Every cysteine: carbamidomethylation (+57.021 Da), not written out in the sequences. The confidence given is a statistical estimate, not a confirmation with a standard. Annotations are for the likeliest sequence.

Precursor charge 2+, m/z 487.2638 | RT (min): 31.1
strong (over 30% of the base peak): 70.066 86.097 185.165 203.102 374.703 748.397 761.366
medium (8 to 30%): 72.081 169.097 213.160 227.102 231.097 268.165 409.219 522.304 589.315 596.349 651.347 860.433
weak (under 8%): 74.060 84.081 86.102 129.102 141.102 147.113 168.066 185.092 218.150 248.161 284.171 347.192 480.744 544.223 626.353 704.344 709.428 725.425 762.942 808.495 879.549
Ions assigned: 147.113 (y1 +K); 218.150 (y2 +A); 347.192 (y3 +E); 589.315 (y5 +IE); 704.344 (y6 +D); 761.366 (y7 +G); 860.433 (y8 +V); 213.160 (b2 +LV); 129.102 (y1-H2O); 185.165 (a2); 72.081 (imm V); 84.081 (imm K-NH3); 86.097 (imm L/I)
Best candidate: LVGDIEEAK, probability 99%
Modifications: none; Theoretical neutral mass: 972.5128 Da; Error: +0.3 ppm; Share of listed intensity explained: 50%; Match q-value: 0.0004; Residues the ladder does not order: I5-E6

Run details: In terms of species, the sample is from Synechocystis sp. PCC 6803 substr. GT-S. Conditions of this sample: treatment: BS3 chemical cross-linking. Protease for the digest: trypsin. Data were collected on Q Exactive HF.